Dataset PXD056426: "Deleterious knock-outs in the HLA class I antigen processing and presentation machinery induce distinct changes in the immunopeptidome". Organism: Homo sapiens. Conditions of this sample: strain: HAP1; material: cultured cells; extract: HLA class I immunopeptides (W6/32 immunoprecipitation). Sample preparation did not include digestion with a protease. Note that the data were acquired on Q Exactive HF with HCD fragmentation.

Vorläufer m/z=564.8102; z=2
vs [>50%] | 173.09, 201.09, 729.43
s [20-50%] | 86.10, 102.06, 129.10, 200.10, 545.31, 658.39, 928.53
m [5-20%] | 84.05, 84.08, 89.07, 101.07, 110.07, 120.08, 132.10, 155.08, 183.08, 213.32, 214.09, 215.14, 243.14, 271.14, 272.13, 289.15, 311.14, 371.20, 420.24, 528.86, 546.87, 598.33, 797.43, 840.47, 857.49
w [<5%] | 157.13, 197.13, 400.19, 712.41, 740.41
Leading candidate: AEAQALRQEL, probability 99%
Modifications: none; Formula: C47H81N15O17; Bonds covered: 7 of 9; Organism: Homo sapiens; Observed mass: 1127.606 Da
Matched peaks:
y1+ +L 132.10
y4+ +RQE 545.31
y5+ +L 658.39
y6+ +A 729.43
y7+ +Q 857.49
y8+ +A 928.53
b2+ +AE 201.09
b3+ +A 272.13
b4+ +Q 400.19
b7+ +ALR 740.41
y2-H2O+ 243.14
y3-H2O+ 371.20
y6-NH3+ 712.41
y7-NH3+ 840.47
y7-H2O++ 420.24
b2-H2O+ 183.08
a2+ 173.09
internal-AQ 200.10
internal-AQA 271.14
imm E-H2O 84.05
imm L/I 86.10
imm Q 101.07
imm E 102.06